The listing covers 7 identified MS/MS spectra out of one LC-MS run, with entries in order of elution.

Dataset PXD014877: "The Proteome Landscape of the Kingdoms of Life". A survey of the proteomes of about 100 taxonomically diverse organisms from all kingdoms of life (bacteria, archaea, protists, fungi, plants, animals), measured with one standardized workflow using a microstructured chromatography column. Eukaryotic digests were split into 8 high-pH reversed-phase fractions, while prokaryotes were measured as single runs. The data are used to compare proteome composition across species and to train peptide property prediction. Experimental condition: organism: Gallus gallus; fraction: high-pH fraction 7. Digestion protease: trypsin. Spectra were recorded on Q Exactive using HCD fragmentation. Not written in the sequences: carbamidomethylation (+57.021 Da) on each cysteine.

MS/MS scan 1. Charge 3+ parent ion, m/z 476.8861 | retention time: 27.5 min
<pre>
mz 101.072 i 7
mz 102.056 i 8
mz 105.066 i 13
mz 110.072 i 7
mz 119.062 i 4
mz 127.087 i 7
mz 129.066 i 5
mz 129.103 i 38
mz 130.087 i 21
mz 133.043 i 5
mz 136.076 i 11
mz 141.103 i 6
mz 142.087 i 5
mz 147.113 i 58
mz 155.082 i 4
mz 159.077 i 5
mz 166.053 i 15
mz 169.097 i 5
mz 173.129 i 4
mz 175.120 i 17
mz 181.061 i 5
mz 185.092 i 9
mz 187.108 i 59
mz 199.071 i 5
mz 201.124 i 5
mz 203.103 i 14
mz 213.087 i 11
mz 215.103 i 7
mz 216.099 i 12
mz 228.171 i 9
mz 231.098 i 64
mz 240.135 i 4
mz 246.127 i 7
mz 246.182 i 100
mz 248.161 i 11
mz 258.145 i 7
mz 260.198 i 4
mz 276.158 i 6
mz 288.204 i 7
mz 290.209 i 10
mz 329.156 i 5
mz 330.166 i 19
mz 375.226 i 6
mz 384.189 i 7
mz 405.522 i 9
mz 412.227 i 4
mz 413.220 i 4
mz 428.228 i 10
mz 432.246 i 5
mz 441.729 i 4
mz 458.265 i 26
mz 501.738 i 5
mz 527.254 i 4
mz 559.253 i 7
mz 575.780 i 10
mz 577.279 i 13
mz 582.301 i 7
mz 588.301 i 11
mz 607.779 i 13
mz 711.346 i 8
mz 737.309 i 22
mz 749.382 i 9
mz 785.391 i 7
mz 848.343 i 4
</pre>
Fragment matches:
| m/z | ion |
|---|---|
| 147.113 | y_1 +K |
| 276.158 | y_2 +E |
| 375.226 | y_3 +V |
| 330.166 | y_5^2+ +HM(+15.99) |
| 501.738 | y_8^2+ +SQQ |
| 559.253 | y_9^2+ +D |
| 607.779 | y_10^2+ +P |
| 405.522 | y_10^3+ |
| 215.103 | b_2 +DV |
| 129.103 | y_1-H2O |
| 130.087 | y_1-NH3 |
| 258.145 | y_2-H2O |
| 458.265 | y_4-CH4SO |
| 527.254 | y_9-CH4SO^2+ |
| 575.780 | y_10-CH4SO^2+ |
| 187.108 | a_2 |
| 101.072 | imm. Q |
| 102.056 | imm. E |
| 110.072 | imm. H |
Peptide: DVPDSQQHM(+15.99)VEK (99%)
Modifications: oxidation on M9; Monoisotopic mass: 1427.6351 Da

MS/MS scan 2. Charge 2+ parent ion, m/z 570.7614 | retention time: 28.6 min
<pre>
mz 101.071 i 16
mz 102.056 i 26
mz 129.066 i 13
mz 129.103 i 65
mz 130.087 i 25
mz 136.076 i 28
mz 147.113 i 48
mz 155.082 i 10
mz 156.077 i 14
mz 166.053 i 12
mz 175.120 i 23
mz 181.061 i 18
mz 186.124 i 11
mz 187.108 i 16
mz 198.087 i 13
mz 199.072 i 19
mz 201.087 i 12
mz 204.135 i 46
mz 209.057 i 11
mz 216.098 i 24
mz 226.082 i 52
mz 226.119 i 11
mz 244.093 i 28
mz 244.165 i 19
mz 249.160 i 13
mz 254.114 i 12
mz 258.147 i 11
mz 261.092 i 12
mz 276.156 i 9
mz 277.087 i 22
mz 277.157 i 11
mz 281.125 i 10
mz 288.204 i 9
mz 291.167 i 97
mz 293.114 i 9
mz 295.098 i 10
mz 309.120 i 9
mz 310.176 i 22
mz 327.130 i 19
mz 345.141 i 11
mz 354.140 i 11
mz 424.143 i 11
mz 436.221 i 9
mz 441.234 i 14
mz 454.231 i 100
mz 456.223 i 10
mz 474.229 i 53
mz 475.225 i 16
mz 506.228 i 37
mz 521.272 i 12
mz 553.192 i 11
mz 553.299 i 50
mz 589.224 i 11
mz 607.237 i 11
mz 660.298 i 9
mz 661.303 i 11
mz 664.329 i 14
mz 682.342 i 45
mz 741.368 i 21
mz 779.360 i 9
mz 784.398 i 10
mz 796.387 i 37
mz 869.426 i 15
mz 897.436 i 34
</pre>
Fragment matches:
| m/z | ion |
|---|---|
| 147.113 | y_1 +K |
| 204.135 | y_2 +G |
| 291.167 | y_3 +S |
| 454.231 | y_4 +Y |
| 553.299 | y_5 +V |
| 682.342 | y_6 +E |
| 796.387 | y_7 +N |
| 897.436 | y_8 +T |
| 244.093 | b_2 +EN |
| 345.141 | b_3 +T |
| 129.103 | y_1-H2O |
| 130.087 | y_1-NH3 |
| 186.124 | y_2-H2O |
| 187.108 | y_2-NH3 |
| 436.221 | y_4-H2O |
| 664.329 | y_6-H2O |
| 779.360 | y_7-NH3 |
| 226.082 | b_2-H2O |
| 327.130 | b_3-H2O |
| 102.056 | a_1 |
| 216.098 | a_2 |
| 506.228 | int(NEVY) |
| 136.076 | imm. Y |
Peptide: ENTNEVYSGK (99%)
Modifications: none; Monoisotopic mass: 1139.5095 Da

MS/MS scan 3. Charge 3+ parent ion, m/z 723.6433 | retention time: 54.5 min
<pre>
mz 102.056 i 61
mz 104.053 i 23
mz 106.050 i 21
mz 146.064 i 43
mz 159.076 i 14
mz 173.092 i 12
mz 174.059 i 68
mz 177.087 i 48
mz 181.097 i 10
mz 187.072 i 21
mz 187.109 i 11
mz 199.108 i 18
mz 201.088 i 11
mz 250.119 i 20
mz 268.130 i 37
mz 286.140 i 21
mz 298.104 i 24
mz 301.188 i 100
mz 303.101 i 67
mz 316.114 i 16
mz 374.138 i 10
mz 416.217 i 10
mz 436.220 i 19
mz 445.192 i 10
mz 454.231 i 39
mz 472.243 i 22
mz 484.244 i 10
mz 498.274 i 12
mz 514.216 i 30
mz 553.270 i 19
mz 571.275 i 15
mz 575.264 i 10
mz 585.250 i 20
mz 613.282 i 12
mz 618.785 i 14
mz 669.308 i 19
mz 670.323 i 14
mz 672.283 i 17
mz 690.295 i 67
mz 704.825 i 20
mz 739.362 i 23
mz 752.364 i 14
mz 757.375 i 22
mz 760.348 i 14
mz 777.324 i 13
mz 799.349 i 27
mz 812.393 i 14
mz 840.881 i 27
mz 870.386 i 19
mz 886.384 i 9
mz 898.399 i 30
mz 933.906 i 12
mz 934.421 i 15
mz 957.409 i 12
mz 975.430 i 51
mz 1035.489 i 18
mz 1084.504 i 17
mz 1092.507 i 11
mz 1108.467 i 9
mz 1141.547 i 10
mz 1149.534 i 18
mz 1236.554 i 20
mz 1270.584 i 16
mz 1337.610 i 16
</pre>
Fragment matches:
| m/z | ion |
|---|---|
| 301.188 | y_3 +PGK |
| 416.217 | y_4 +D |
| 553.270 | y_5 +H |
| 752.364 | y_7 +AQ |
| 1035.489 | y_10 +PGE |
| 1092.507 | y_11 +G |
| 1149.534 | y_12 +G |
| 575.264 | y_12^2+ |
| 1236.554 | y_13 +S |
| 618.785 | y_13^2+ |
| 1337.610 | y_14 +T |
| 669.308 | y_14^2+ |
| 704.825 | y_15^2+ +A |
| 840.881 | y_18^2+ +GSQ |
| 898.399 | y_19^2+ +D |
| 933.906 | y_20^2+ +A |
| 174.059 | b_1 +(+42.01)-M |
| 303.101 | b_2 +E |
| 374.138 | b_3 +A |
| 187.109 | y_2-NH3 |
| 760.348 | y_16-NH3^2+ |
| 146.064 | a_1 |
| 159.076 | int(AD-CO) |
| 173.092 | int(AT) |
| 187.072 | int(AD) |
| 201.088 | int(EA) |
| 298.104 | int(EAD-H2O) |
| 316.114 | int(EAD) |
| 102.056 | imm. E |
| 104.053 | imm. M |
Peptide: (+42.01)-MEADGSQATSGGPGEAQHDPGK (99%)
Modifications: acetylation on the N-terminus; Monoisotopic mass: 2167.9076 Da

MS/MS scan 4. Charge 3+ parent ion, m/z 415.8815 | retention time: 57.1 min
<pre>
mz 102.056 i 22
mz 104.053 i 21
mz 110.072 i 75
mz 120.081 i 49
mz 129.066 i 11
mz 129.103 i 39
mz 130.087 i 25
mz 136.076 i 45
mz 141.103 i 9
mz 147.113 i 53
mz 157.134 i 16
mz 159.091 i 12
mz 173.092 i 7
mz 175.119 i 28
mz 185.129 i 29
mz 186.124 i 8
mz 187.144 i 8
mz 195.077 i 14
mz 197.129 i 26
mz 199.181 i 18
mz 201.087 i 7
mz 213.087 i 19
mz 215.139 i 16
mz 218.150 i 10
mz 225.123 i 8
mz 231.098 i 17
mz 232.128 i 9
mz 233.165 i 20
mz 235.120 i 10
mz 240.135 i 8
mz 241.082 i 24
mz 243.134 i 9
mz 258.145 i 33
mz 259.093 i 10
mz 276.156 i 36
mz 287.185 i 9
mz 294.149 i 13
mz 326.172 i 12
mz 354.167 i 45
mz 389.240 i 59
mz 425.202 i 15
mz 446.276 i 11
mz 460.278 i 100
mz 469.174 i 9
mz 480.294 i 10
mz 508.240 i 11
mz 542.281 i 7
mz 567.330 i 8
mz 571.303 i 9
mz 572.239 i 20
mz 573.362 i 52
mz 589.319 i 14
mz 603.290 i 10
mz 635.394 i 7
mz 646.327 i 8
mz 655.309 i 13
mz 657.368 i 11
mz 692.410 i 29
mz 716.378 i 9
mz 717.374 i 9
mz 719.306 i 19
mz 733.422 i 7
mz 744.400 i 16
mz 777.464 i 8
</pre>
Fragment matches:
| m/z | ion |
|---|---|
| 147.113 | y_1 +K |
| 480.294 | y_4 +PHV |
| 567.330 | y_5 +S |
| 777.464 | y_7 +PL |
| 389.240 | y_7^2+ |
| 469.174 | b_4 |
| 129.103 | y_1-H2O |
| 130.087 | y_1-NH3 |
| 104.053 | imm. M |
| 110.072 | imm. H |
| 136.076 | imm. Y |
Peptide: YSM(+15.99)APLSPHVK (90%)
Modifications: oxidation on M3; Monoisotopic mass: 1244.6223 Da

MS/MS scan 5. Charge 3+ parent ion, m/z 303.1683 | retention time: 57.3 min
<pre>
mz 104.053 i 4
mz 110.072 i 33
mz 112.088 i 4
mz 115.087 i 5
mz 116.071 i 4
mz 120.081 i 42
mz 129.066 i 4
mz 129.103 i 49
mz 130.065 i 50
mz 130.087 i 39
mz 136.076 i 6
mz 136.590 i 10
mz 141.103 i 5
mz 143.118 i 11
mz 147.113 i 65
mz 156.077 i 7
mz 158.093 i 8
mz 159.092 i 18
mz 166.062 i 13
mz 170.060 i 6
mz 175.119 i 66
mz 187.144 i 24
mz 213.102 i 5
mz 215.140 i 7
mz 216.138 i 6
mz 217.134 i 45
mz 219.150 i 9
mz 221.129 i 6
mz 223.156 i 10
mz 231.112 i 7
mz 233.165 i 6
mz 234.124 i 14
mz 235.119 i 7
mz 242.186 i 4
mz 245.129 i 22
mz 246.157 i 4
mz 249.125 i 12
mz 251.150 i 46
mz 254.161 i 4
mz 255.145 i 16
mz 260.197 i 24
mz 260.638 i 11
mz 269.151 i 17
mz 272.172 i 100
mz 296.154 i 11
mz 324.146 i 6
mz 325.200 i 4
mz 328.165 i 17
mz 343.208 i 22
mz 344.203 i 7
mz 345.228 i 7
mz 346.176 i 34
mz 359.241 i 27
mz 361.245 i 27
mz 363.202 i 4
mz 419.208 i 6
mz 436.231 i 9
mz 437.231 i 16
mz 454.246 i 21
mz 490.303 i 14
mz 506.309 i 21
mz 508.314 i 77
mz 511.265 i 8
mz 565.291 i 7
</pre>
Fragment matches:
| m/z | ion |
|---|---|
| 175.119 | y_1 +R |
| 272.172 | y_2 +P |
| 136.590 | y_2^2+ |
| 343.208 | y_3 +A |
| 251.150 | b_2 +LH |
| 437.231 | b_3 +W |
| 565.291 | b_4 +Q |
| 158.093 | y_1-NH3 |
| 254.161 | y_2-H2O |
| 255.145 | y_2-NH3 |
| 325.200 | y_3-H2O |
| 454.246 | y_4-NH3 |
| 223.156 | a_2 |
| 110.072 | imm. H |
| 112.088 | imm. R-NH3 |
| 159.092 | imm. W |
Peptide: LHWQAPR (98%)
Modifications: none; Monoisotopic mass: 906.4824 Da

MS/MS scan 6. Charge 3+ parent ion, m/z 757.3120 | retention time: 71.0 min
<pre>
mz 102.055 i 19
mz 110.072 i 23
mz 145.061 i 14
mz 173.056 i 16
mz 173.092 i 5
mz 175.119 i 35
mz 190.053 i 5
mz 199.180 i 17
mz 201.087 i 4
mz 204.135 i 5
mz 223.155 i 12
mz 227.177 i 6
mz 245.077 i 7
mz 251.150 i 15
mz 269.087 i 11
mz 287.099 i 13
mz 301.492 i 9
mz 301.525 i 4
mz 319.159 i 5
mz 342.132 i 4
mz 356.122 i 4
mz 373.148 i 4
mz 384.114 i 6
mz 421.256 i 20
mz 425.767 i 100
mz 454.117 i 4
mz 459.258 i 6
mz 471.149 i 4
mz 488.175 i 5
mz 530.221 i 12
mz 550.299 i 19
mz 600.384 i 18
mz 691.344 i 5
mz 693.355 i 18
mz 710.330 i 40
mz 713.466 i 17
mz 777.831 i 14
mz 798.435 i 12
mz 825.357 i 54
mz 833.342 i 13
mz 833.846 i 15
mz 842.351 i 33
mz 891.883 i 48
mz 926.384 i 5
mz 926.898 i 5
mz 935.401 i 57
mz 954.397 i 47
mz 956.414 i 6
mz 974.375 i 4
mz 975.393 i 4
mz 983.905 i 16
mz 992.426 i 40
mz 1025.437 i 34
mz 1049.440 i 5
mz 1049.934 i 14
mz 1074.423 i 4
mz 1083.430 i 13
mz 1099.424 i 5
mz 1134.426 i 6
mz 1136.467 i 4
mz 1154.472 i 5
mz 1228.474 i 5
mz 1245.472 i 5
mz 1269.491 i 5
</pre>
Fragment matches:
| m/z | ion |
|---|---|
| 175.119 | y_1 +R |
| 421.256 | y_3 +FV |
| 550.299 | y_4 +E |
| 710.330 | y_5 +C |
| 825.357 | y_6 +D |
| 954.397 | y_7 +E |
| 1025.437 | y_8 +A |
| 1154.472 | y_9 +E |
| 777.831 | y_12^2+ +RED |
| 842.351 | y_13^2+ +E |
| 891.883 | y_14^2+ +V |
| 935.401 | y_15^2+ +S |
| 992.426 | y_16^2+ +N |
| 1049.440 | y_17^2+ +N |
| 173.056 | b_2 +DG |
| 287.099 | b_3 +N |
| 488.175 | b_5 +NS |
| 1136.467 | y_9-H2O |
| 833.342 | y_13-H2O^2+ |
| 983.905 | y_16-NH3^2+ |
| 269.087 | b_3-H2O |
| 384.114 | b_4-NH3 |
| 471.149 | b_5-NH3 |
| 1099.424 | b_10-NH3 |
| 1228.474 | b_11-NH3 |
| 145.061 | a_2 |
| 173.092 | int(EA-CO) |
| 201.087 | int(EA) |
| 245.077 | int(ED) |
| 373.148 | int(GNNS) |
| 530.221 | int(ERED) |
| 102.055 | imm. E |
| 833.846 | y_13-H2O^2+ M+1 |
Peptide: DGNNSVEREDEAEDCEFVR (99%)
Modifications: only the fixed ones; Monoisotopic mass: 2268.9189 Da

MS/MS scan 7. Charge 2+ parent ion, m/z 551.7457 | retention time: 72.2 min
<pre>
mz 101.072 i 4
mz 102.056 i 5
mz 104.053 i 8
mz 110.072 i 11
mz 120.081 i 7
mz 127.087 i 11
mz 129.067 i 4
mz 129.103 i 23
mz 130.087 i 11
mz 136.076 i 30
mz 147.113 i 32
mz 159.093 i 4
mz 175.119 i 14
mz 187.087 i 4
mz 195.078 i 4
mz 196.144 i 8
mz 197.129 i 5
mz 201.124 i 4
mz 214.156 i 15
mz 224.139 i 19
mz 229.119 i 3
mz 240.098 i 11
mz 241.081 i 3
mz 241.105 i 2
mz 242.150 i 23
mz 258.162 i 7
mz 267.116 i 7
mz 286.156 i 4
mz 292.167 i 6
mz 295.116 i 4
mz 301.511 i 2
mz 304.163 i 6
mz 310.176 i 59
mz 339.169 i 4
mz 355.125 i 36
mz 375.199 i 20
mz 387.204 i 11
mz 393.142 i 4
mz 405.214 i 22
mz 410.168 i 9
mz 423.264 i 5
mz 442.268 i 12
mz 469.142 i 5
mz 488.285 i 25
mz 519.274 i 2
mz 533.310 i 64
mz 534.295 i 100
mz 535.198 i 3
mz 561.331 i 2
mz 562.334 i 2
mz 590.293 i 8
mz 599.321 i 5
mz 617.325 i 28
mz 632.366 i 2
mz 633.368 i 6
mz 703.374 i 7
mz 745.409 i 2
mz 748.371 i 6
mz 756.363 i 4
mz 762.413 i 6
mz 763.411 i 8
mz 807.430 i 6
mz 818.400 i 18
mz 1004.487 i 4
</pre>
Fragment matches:
| m/z | ion |
|---|---|
| 175.119 | y_1 +R |
| 304.163 | y_2 +E |
| 375.199 | y_3 +A |
| 488.285 | y_4 +L |
| 617.325 | y_5 +E |
| 748.371 | y_6 +M |
| 241.081 | b_2 +(-17.03)-QE |
| 355.125 | b_3 +N |
| 286.156 | y_2-H2O |
| 599.321 | y_5-H2O |
| 469.142 | b_4-NH3 |
| 101.072 | imm. Q |
| 102.056 | imm. E |
| 104.053 | imm. M |
Peptide: (-17.03)-QENMELAER (99%)
Modifications: cyclisation to pyroglutamate on the N-terminus; Monoisotopic mass: 1101.4761 Da
Probably mixed in: VWDLGNSNAK, charge 2, m/z 552.28; its peaks: y_1 147.113, y_6 590.293, y_7 703.374, y_8 818.400, y_9 1004.487